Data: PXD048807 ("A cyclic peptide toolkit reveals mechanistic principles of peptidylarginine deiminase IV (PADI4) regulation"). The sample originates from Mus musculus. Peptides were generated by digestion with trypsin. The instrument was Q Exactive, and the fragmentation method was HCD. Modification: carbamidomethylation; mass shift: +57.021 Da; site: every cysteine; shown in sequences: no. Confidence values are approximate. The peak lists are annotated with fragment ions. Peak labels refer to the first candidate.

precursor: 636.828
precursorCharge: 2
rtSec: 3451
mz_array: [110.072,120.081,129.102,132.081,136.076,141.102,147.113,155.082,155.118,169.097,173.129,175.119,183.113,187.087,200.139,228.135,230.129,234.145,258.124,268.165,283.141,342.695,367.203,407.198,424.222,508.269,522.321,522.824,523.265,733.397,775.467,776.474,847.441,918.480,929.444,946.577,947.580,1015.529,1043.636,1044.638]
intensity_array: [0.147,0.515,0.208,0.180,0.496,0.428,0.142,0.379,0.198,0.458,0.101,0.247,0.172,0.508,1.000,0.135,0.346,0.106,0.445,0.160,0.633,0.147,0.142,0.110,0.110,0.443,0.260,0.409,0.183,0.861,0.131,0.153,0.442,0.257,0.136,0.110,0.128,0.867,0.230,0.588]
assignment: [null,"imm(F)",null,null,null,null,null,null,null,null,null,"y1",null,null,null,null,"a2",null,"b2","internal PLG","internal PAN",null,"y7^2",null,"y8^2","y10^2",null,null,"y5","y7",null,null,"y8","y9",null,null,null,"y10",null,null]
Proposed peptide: AWPANPLGFGSR
Est. probability: 0.99
Calculated monoisotopic mass: 1271.6411 Da
Explained intensity: 44%
Protein match: Zinc finger and SCAN domain-containing protein 10 (Zscan10, Q3URR7)